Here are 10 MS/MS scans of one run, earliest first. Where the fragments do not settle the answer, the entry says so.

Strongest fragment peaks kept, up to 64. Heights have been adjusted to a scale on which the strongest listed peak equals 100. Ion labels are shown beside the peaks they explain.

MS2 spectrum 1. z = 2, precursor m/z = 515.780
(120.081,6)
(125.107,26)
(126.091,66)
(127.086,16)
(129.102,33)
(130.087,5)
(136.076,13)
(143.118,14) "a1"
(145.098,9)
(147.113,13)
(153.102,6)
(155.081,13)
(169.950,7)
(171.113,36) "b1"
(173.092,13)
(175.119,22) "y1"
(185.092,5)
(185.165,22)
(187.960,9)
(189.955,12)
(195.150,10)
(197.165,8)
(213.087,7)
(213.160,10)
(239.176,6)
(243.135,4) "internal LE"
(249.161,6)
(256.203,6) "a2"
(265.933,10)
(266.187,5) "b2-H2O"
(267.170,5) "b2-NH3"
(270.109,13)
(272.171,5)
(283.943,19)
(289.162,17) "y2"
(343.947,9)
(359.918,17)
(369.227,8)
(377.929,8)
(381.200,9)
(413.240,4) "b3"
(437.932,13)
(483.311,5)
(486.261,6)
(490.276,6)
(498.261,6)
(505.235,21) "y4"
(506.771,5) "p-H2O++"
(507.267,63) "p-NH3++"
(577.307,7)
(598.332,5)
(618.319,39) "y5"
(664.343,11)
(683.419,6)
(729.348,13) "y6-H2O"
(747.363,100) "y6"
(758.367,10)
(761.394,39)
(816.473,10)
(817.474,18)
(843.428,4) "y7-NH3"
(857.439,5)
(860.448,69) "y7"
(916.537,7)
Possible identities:
1. (+42.01)-KLELSENR | 90%

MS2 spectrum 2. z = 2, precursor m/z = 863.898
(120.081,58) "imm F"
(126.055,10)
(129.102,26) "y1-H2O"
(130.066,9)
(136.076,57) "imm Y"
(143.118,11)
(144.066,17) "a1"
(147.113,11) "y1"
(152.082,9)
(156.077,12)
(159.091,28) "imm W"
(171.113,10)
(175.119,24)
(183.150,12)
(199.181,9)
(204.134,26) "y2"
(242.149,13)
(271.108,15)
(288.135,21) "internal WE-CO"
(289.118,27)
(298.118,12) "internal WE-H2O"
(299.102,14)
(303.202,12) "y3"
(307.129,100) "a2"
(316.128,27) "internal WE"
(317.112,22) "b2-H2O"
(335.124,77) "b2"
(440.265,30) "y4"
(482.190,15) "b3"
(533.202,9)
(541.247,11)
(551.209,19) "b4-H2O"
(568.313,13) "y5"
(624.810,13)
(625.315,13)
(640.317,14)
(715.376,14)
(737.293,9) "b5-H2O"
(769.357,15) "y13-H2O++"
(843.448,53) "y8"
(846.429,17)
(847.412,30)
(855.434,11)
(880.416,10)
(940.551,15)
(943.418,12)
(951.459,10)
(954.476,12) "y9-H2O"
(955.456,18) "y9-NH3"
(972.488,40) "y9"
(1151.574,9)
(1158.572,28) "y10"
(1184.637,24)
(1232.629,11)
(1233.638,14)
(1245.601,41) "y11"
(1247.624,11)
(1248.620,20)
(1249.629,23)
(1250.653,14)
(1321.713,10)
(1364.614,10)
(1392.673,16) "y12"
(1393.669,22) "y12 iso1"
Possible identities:
1. (+42.01)-EYFSWEGAFQHVGK | 85%

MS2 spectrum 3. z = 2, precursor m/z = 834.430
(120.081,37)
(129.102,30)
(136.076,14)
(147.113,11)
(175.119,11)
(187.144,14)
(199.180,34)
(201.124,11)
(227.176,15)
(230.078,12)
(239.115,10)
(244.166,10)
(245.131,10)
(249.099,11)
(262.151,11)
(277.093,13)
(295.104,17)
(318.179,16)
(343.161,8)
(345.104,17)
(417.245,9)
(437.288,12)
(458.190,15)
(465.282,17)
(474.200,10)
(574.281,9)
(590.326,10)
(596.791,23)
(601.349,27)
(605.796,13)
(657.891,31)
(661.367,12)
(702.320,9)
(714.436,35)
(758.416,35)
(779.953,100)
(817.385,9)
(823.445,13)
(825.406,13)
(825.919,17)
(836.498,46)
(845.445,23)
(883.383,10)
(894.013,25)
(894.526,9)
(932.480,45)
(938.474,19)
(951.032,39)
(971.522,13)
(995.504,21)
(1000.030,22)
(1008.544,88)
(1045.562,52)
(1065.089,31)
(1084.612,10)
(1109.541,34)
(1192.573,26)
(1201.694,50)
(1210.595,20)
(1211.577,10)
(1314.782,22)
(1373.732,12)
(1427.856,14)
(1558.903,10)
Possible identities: unknown

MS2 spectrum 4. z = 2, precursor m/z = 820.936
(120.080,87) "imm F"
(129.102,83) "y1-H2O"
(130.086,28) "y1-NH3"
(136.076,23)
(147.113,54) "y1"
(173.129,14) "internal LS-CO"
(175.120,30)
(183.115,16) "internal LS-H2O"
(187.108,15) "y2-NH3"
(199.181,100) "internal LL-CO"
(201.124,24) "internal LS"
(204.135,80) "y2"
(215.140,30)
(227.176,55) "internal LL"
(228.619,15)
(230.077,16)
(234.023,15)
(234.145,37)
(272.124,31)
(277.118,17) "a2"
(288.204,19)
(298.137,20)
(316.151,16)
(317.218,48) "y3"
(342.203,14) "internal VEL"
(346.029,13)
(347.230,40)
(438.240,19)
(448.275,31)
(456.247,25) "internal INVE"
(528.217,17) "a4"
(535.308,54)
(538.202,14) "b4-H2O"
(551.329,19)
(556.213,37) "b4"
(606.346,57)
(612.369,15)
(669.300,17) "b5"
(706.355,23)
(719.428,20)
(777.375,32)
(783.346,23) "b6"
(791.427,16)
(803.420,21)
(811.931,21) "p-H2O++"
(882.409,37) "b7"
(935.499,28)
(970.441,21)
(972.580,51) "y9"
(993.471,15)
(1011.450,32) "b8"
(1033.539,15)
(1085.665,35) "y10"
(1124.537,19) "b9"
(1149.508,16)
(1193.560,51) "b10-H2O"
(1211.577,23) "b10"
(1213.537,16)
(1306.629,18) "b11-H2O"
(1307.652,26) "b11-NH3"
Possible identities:
1. (+42.01)-DFNHINVELSLLGK | 25%

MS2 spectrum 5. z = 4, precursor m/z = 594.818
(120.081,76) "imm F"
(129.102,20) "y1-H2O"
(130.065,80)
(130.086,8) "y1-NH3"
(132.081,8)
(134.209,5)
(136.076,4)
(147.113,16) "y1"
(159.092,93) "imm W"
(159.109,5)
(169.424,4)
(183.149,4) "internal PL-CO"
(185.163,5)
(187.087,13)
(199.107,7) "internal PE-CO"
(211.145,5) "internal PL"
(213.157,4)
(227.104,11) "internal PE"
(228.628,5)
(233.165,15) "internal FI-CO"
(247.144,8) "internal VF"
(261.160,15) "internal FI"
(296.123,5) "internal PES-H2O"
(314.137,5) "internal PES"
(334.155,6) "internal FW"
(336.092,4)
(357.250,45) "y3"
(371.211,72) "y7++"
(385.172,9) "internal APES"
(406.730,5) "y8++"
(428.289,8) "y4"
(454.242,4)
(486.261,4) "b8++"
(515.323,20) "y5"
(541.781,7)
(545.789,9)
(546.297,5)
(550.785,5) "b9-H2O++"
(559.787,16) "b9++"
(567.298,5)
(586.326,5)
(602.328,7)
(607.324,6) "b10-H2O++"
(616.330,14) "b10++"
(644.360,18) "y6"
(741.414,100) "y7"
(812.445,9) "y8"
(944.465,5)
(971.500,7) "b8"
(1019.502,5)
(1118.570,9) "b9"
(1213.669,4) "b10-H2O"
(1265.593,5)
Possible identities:
1. (+42.01)-ESKKEDLVFIFWAPESAPLK | 80%

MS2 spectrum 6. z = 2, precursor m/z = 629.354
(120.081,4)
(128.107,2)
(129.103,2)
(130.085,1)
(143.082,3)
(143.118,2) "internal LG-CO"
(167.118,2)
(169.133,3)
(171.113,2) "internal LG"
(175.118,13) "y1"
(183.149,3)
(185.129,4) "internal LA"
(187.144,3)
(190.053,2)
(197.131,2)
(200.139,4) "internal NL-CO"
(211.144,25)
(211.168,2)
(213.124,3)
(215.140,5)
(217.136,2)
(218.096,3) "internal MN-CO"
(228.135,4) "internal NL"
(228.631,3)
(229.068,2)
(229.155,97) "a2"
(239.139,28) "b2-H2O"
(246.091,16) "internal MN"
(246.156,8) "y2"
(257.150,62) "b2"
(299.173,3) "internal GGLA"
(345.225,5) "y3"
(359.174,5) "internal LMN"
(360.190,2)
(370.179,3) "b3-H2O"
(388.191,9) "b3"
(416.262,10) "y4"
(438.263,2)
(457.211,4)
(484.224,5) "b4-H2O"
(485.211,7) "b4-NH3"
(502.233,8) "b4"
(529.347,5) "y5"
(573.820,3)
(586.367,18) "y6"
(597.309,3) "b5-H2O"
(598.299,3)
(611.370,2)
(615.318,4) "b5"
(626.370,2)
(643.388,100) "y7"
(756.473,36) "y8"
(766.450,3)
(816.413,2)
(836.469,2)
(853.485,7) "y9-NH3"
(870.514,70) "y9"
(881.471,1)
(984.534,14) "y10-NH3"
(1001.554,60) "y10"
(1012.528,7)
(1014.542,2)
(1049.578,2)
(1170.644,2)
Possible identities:
1. (+42.01)-TLMNLGGLAVAR | 45%

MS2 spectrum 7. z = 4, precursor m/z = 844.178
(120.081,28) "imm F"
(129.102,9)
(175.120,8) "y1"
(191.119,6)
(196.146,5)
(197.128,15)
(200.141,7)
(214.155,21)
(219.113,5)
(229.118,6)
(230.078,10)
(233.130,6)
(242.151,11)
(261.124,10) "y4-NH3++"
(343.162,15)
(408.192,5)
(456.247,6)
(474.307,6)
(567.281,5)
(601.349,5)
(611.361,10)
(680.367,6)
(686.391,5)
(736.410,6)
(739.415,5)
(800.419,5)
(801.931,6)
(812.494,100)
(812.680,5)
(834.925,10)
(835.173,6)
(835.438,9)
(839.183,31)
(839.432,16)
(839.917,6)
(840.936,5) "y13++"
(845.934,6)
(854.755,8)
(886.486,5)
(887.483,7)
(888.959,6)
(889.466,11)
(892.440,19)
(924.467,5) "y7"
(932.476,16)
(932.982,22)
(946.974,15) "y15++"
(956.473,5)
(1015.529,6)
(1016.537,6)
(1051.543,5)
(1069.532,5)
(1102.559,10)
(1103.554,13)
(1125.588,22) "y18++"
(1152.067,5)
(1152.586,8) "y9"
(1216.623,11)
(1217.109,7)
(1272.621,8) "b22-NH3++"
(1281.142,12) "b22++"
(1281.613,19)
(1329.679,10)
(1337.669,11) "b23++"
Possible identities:
1. GEEQSAIPYFPFIPDQPFRVEILC(+57.02)EHPR at M+2 | 65%

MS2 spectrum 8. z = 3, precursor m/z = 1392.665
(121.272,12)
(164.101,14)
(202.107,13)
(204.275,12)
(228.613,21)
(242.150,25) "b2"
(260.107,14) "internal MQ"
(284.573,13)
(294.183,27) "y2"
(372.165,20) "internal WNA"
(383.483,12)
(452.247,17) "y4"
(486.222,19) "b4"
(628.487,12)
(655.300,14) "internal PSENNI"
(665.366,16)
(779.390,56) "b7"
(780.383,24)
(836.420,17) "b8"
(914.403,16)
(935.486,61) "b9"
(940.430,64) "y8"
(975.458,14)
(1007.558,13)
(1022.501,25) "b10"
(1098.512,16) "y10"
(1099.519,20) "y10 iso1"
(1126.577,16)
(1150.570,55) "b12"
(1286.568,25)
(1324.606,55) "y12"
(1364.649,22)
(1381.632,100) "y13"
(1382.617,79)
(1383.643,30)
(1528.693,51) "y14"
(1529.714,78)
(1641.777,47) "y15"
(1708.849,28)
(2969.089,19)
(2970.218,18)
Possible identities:
1. LQEDPPVGVSGAPSENNIMQWNAVIFGPEGTPFEDGTFK at M+1 | 85%

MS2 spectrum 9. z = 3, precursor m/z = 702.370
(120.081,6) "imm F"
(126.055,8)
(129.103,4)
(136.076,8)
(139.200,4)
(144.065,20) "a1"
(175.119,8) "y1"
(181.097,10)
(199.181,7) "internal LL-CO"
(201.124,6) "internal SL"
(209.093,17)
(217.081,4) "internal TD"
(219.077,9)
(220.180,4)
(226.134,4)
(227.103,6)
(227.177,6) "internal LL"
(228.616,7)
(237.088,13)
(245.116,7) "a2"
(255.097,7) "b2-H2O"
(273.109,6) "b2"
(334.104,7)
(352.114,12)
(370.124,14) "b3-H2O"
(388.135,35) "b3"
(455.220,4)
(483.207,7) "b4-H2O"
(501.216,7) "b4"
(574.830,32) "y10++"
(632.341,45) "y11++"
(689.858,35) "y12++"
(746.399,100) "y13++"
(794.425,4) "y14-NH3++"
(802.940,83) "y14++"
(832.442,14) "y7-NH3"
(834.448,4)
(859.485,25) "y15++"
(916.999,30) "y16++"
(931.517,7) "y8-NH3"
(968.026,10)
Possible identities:
1. (+42.01)-ETDLLLDDSLVSIFGNRR | 35%

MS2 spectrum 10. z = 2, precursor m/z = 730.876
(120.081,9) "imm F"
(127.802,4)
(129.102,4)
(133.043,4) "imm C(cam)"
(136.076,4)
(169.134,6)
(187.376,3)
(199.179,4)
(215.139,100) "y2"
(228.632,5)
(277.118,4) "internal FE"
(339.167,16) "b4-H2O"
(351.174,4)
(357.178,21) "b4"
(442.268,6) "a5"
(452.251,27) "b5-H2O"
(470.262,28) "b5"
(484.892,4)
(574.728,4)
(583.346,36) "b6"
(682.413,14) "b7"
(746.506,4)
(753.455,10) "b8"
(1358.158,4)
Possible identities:
1. (+42.01)-LGGSLIVAFEGC(+57.02)PV | 40%

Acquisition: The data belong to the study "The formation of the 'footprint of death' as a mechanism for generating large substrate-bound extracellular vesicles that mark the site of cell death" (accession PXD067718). Sample species: Homo sapiens. Sample conditions: strain: A431; treatment: BH3-mimetic cocktail (ABT-737 plus S63845); dose: 2.5 µM ABT-737, 0.5 µM S63845. For digestion, trypsin was used. Fragmentation: HCD; instrument: Orbitrap Eclipse.